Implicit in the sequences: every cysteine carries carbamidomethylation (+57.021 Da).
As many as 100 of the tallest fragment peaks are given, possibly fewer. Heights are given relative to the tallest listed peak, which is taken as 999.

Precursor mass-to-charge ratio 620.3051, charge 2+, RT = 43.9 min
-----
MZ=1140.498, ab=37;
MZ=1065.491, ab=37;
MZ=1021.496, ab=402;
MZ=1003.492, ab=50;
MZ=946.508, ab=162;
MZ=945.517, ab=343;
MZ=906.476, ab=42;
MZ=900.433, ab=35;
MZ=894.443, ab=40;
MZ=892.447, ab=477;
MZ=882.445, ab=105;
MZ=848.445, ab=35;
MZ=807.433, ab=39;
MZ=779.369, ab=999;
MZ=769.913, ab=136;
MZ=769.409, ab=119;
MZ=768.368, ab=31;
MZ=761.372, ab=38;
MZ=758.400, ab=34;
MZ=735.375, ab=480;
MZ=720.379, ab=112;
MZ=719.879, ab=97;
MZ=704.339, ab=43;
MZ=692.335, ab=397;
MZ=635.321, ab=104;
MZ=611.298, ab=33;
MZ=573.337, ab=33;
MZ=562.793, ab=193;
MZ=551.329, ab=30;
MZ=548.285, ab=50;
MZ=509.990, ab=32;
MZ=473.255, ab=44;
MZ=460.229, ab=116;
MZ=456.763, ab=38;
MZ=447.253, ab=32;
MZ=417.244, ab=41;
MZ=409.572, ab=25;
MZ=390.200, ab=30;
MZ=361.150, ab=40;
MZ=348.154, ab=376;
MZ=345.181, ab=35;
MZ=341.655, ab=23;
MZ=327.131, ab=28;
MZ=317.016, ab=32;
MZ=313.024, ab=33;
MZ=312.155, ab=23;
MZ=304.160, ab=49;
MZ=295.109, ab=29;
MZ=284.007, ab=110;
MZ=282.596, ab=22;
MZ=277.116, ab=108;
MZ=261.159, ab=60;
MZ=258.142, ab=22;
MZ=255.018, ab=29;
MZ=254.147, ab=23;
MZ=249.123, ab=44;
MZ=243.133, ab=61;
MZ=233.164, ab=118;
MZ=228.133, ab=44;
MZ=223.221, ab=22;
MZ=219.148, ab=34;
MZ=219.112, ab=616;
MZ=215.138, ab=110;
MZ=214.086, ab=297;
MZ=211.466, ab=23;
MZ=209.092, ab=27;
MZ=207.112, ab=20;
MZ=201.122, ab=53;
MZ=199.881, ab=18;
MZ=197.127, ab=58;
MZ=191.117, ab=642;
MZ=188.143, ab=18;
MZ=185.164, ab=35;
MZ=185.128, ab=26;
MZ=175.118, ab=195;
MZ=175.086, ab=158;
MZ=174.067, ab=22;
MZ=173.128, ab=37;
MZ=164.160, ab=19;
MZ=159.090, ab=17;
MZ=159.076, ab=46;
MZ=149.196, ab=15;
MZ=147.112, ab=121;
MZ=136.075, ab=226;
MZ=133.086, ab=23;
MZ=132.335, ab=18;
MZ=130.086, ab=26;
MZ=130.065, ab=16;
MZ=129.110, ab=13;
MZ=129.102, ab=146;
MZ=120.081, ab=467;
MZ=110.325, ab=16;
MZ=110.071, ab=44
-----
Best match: AFEISGSMIER, probability 99%
Precursor mass error: -0.7 ppm | Share of listed intensity explained: 50% | Cleavages seen: 8 of 10 | Protein: Rho guanine nucleotide exchange factor 7 (ARHGEF7, Q14155) | Measured neutral mass: 1238.596 Da | Residues whose order the peaks leave open: A1-F2, S5-G6
Fragment matches: 175.118 = y1+ | 304.160 = y2+ | 417.244 = y3+ | 548.285 = y4+ | 635.321 = y5+ | 779.369 = y7+ | 892.447 = y8+ | 1021.496 = y9+ | 219.112 = b2+ | 348.154 = b3+ | 1065.491 = b10+ | 1003.492 = y9-H2O+ | 191.117 = a2+ | 611.298 = prec-H2O++ | 173.128 = int IS-CO | 201.122 = int IS | 215.138 = int EI-CO | 243.133 = int EI | 249.123 = int FE-CO | 258.142 = int ISG | 277.116 = int FE | 390.200 = int FEI | 120.081 = immonium F

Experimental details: Species of origin: Homo sapiens. The technique used to fragment the peptides was HCD.